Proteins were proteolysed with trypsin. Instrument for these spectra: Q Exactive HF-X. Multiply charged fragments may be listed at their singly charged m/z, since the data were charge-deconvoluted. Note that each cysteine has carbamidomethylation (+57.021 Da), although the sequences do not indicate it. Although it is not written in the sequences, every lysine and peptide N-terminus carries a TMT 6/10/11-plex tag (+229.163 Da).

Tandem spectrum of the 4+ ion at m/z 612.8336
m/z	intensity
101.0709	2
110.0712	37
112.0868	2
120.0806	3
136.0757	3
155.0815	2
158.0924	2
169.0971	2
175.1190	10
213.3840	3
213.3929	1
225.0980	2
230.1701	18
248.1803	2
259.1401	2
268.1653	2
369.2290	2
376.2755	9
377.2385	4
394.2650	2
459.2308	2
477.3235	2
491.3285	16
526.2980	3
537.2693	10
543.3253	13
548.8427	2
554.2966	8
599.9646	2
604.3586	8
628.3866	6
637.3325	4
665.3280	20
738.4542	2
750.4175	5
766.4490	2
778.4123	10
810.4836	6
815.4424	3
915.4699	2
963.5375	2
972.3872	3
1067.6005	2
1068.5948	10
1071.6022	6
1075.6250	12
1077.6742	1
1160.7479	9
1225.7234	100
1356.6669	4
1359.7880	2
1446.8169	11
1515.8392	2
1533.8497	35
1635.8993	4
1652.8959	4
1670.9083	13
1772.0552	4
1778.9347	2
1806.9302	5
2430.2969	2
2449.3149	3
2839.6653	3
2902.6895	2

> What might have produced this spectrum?
1. FCQLHSSGARPPAPAVPGLTR [near certain]

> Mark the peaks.
Imm-Q 101.0709
Imm-H 110.0712
Imm-R-NH3 112.0868
Imm-F 120.0806
internal-PG 155.0815
y1-NH3 158.0924
internal-PA 169.0971
y1 175.1190
internal-HS 225.0980
intact tag 230.1701
y2-NH3 259.1401
internal-PAV 268.1653
b1 377.2385
y5-NH3 526.2980
b2 537.2693
y5 543.3253
a3 637.3325
b3 665.3280
a4 750.4175
b4 778.4123
y8 810.4836
b5 915.4699
y11 1075.6250
b10-NH3 1356.6669
y14 1359.7880
y15 1446.8169
y16-H2O 1515.8392
y16 1533.8497
y17-H2O 1652.8959
y17 1670.9083
a15 1778.9347
b15 1806.9302

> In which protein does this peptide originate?
Latent-transforming growth factor beta-binding protein 4 (LTBP4, Q8N2S1), residues 179 to 199.